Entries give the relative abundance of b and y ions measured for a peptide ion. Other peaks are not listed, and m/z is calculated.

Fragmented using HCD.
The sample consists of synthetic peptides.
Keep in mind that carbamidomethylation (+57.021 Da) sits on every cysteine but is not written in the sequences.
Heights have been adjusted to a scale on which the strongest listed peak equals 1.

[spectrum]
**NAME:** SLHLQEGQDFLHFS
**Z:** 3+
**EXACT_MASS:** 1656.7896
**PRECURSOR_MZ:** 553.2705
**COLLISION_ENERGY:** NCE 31
m/z,Rel. Int.,label
106.050,0.03,y1+
201.123,0.08,b2+
253.118,0.19,y2+
290.166,0.09,b5++
325.668,0.12,y5++
338.182,0.74,b3+
354.687,0.10,b6++
383.198,0.16,b7++
390.177,1.00,y3+
447.211,0.04,y7++
451.266,0.44,b4+
503.261,0.47,y4+
504.741,0.04,b9++
579.325,0.61,b5+
650.330,0.36,y5+
703.347,0.02,b12++
708.367,0.38,b6+
729.344,0.02,y12++
765.357,0.89,y6+
893.415,0.12,y7+
893.448,0.12,b8+
950.437,0.08,y8+
1008.474,0.12,b9+
1079.479,0.02,y9+
1155.543,0.03,b10+
1268.627,0.02,b11+

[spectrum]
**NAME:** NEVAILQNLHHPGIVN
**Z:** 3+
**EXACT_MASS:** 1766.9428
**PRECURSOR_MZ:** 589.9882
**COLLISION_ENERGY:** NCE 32
m/z,Rel. Int.,label
133.061,0.36,y1+
232.129,0.19,y2+
244.093,1.00,b2+
343.161,0.41,b3+
414.198,0.11,b4+
499.287,0.46,y5+
500.770,0.02,y9++
527.282,0.05,b5+
564.799,0.09,y10++
621.341,0.37,y11++
636.346,0.17,y6+
640.366,0.02,b6+
677.883,0.18,y12++
712.376,0.04,b13++
713.402,0.43,y13++
762.936,0.25,y14++
768.918,0.04,b14++
773.405,0.21,y7+
818.452,0.01,b15++
827.457,0.01,y15++
886.489,0.10,y8+
1000.532,0.21,y9+
1128.591,0.09,y10+
1241.675,0.12,y11+

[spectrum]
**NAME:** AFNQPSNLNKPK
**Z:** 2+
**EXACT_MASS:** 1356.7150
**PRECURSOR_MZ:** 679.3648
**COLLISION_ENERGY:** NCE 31
m/z,Rel. Int.,label
147.113,0.05,y1+
219.113,0.18,b2+
244.166,0.22,y2+
333.156,0.14,b3+
372.261,0.05,y3+
449.261,0.05,y8++
461.214,0.08,b4+
486.303,0.06,y4+
570.312,0.08,y10++
599.388,0.03,y5+
643.846,0.04,y11++
713.430,0.03,y6+
800.462,0.07,y7+
872.426,0.01,b8+
897.515,1.00,y8+
986.469,0.01,b9+
1025.574,0.04,y9+
1139.617,0.09,y10+

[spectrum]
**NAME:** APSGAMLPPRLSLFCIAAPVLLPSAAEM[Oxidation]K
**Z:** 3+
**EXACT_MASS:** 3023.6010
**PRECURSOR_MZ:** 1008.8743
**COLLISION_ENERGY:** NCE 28
m/z,Rel. Int.,label
147.113,0.16,y1+
169.097,0.19,b2+
256.129,0.09,b3+
294.148,0.12,y2+
313.151,0.28,b4+
384.188,0.16,b5+
494.228,0.09,y4+
515.228,0.21,b6+
565.265,0.09,y5+
586.323,0.17,y11++
628.312,0.58,b7+
749.350,1.00,y7+
799.913,0.27,b15++
856.455,0.13,b16++
862.434,0.29,y8+
867.452,0.09,y16++
891.973,0.17,b17++
927.492,0.17,b18++
975.518,0.28,y9+
978.519,0.09,b10+
1025.552,0.07,b20++
1171.639,0.85,y11+
1199.155,0.09,y22++
1242.676,0.24,y12+
1313.713,0.10,y13+

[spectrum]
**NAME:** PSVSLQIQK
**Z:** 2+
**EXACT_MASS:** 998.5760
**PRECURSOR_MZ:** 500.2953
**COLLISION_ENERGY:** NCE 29
m/z,Rel. Int.,label
147.113,0.29,y1+
185.092,0.91,b2+
275.171,0.22,y2+
284.160,0.23,b3+
371.193,0.13,b4+
388.255,0.21,y3+
408.253,0.02,y7++
484.277,0.07,b5+
516.314,0.21,y4+
612.335,0.23,b6+
629.398,0.21,y5+
716.430,0.93,y6+
725.419,0.10,b7+
815.499,0.78,y7+
853.478,0.05,b8+
902.531,1.00,y8+

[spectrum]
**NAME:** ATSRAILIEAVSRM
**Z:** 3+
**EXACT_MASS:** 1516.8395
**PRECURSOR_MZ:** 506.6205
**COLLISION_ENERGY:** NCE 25
m/z,Rel. Int.,label
150.058,0.29,y1+
173.092,0.06,b2+
244.135,0.02,b5++
246.634,0.06,y4++
282.152,0.06,y5++
300.677,0.06,b6++
306.159,0.07,y2+
346.673,0.05,y6++
357.219,0.21,b7++
393.191,0.47,y3+
403.215,0.12,y7++
413.761,0.15,b8++
416.225,0.02,b4+
459.758,0.02,y8++
478.282,0.20,b9++
487.262,0.04,b5+
492.260,0.55,y4+
513.801,0.10,b10++
563.297,0.83,y5+
600.346,0.28,b6+
673.385,0.06,y12++
684.902,0.10,b13++
692.340,0.92,y6+
713.430,1.00,b7+
723.909,0.02,y13++
805.424,0.17,y7+
826.515,0.39,b8+
918.508,0.02,y8+
955.557,0.12,b9+
1026.594,0.07,b10+

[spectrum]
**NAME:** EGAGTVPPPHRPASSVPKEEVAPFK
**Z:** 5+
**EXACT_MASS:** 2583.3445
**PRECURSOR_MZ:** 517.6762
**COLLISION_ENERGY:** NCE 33
m/z,Rel. Int.,label
147.113,0.22,y1+
187.071,0.06,b2+
258.108,0.02,b3+
294.181,0.08,y2+
315.130,0.01,b4+
367.193,0.04,b11+++
391.234,0.43,y3+
416.178,0.05,b5+
462.271,0.14,y4+
474.263,0.03,y8++
495.936,0.05,y14+++
515.246,0.06,b6+
522.790,0.43,y9++
561.340,0.10,y5+
572.324,0.03,y10++
593.656,0.12,y16+++
612.299,0.02,b7+
615.840,0.01,y11++
626.007,0.73,y17+++
632.331,0.02,b19+++
634.331,0.02,b13++
658.358,1.00,y18+++
659.356,0.25,y12++
690.382,0.10,y6+
690.709,0.58,y19+++
694.875,0.02,y13++
743.401,0.08,y14++
819.423,0.14,b17++
819.425,0.14,y7+
821.452,0.03,y15++
889.981,0.03,y16++
938.507,0.17,y17++
947.520,0.04,y8+
987.034,0.06,y18++
1044.572,0.13,y9+
1485.795,0.01,y14+

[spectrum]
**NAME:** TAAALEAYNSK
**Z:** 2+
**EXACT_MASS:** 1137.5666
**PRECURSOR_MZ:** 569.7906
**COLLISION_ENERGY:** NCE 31
m/z,Rel. Int.,label
147.113,0.05,y1+
173.092,1.00,b2+
234.145,0.06,y2+
244.129,0.75,b3+
315.166,0.39,b4+
348.188,0.22,y3+
412.711,0.12,y7++
428.250,0.09,b5+
448.230,0.03,y8++
511.251,0.23,y4+
582.288,0.48,y5+
628.330,0.03,b7+
711.331,0.83,y6+
824.415,0.70,y7+
895.452,0.51,y8+
966.489,0.78,y9+
1037.526,0.03,y10+

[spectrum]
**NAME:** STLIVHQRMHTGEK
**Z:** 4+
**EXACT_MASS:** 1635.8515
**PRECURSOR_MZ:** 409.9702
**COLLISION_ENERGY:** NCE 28
m/z,Rel. Int.,label
147.113,0.55,y1+
189.087,0.23,b2+
217.616,0.03,y4++
276.155,0.07,y2+
286.145,0.19,y5++
333.177,0.41,y3+
375.186,0.20,y9+++
408.208,0.31,y10+++
434.225,1.00,y4+
445.903,0.42,y11+++
483.598,0.59,y12+++
493.745,0.21,y8++
517.280,0.05,y13+++
562.275,0.66,y9++
571.283,0.38,y5+
611.809,0.94,y10++
668.351,0.68,y11++
986.484,0.06,y8+

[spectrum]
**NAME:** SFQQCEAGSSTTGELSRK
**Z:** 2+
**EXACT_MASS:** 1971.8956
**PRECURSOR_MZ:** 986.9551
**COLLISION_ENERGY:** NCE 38
m/z,Rel. Int.,label
235.108,0.39,b2+
363.166,0.35,b3+
390.246,0.23,y3+
491.225,0.16,b4+
503.330,0.26,y4+
651.255,0.04,b5+
689.394,0.30,y6+
790.442,0.26,y7+
891.489,0.22,y8+
978.521,0.42,y9+
1065.553,0.60,y10+
1122.575,1.00,y11+
1193.612,0.76,y12+
1322.655,0.33,y13+
1482.685,0.39,y14+
1610.744,0.05,y15+

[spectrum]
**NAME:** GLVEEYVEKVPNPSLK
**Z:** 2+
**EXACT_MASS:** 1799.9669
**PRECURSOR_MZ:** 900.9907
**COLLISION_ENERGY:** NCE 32
m/z,Rel. Int.,label
147.113,0.10,y1+
171.113,0.18,b2+
260.197,0.11,y2+
270.181,0.24,b3+
347.229,0.04,y3+
399.224,0.14,b4+
444.282,0.44,y4+
528.266,0.15,b5+
555.830,0.02,y10++
558.325,0.05,y5+
637.361,0.11,y11++
655.377,1.00,y6+
691.330,0.16,b6+
701.882,0.04,y12++
754.446,0.24,y7+
766.404,0.09,y13++
771.396,0.01,b14++
790.398,0.09,b7+
815.938,0.08,y14++
872.480,0.01,y15++
882.541,0.17,y8+
919.441,0.06,b8+
1011.583,0.27,y9+
1047.536,0.03,b9+
1110.652,0.19,y10+
1146.604,0.22,b10+
1243.657,0.02,b11+
1273.715,0.15,y11+
1357.700,0.04,b12+
1402.758,0.09,y12+
1531.800,0.07,y13+
1541.785,0.01,b14+
1630.869,0.01,y14+